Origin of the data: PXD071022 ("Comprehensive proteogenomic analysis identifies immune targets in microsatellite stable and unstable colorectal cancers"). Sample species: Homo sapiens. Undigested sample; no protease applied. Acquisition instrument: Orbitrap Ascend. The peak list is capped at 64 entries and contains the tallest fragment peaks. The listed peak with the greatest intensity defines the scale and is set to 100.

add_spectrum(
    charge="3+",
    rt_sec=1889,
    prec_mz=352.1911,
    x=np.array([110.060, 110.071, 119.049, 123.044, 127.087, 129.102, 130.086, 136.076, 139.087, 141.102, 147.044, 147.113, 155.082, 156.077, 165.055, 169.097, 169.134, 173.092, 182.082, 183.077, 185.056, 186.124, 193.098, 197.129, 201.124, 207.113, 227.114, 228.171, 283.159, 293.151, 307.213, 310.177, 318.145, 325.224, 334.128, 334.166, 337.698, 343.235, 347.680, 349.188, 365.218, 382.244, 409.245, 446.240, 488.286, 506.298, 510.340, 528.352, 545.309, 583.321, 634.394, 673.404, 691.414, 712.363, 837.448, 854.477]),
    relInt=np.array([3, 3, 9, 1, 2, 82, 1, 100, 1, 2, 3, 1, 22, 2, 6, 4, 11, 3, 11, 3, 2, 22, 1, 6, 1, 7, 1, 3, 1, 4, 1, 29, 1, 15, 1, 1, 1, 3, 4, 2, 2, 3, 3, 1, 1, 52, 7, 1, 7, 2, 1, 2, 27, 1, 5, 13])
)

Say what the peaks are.
136.076 immonium Y, 169.134 internal PV-CO, 173.092 a2, 182.082 y1, 183.077 b2-H2O, 186.124 internal GK, 197.129 internal PV, 228.171 internal VK, 293.151 y2-NH3, 310.177 y2, 325.224 internal KPV, 337.698 y6-NH3++, 349.188 internal YGK, 382.244 internal GKPV, 409.245 y3, 446.240 internal YGKP, 488.286 y4-H2O, 506.298 y4, 634.394 y5, 691.414 y6, 837.448 y7-NH3, 854.477 y7

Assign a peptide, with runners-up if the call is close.
EAYGKPVKY
Confidence: very strong

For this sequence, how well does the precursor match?
Expected m/z 352.1904; deviation +1.9 ppm.

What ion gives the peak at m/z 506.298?
The ion at m/z 506.298 is y4, corresponding to the last 4 residues (PVKY), charge 1+.